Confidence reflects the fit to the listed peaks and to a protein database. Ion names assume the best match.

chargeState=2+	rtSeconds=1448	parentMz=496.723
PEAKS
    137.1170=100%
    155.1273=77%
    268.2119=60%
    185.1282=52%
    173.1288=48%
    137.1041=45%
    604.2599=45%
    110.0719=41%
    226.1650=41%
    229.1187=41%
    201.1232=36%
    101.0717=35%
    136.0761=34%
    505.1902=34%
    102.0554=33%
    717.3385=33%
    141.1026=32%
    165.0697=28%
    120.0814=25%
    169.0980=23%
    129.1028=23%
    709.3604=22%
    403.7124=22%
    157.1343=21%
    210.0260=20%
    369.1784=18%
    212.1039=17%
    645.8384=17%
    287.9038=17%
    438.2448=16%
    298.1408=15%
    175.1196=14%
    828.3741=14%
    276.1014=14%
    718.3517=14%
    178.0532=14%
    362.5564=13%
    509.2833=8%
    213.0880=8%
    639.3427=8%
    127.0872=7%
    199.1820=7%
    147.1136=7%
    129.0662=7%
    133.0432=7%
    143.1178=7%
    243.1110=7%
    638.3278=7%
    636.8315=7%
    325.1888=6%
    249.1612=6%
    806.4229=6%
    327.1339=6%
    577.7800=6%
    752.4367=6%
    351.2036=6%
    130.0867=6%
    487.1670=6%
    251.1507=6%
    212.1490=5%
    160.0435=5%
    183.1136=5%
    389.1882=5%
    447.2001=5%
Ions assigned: [(101.0717, "imm(Q)"), (133.0432, "imm(C(cam))"), (185.1282, "y1"), (212.1039, "b2-CH4SO"), (276.1014, "b2"), (325.1888, "b3-CH4SO"), (389.1882, "b3"), (505.1902, "y3"), (604.2599, "y4"), (717.3385, "y5"), (828.3741, "y6-NH3")]
Match: M[Oxidation]QLVC[Carbamidomethyl]C[Carbamidomethyl]R[Label:13C(6)15N(4)] (0.50); or none of these (0.50)

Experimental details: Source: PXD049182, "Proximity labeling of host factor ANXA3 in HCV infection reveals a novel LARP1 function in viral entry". Experimental condition: organism: Homo sapiens; hepatitis C virus; strain: Huh7.5; material: cell lysate streptavidin pull-down; extract: biotinylated proteins, streptavidin enrichment, in-gel trypsin digest. The digestion used trypsin. MS2 spectra: HCD, acquired on Q Exactive.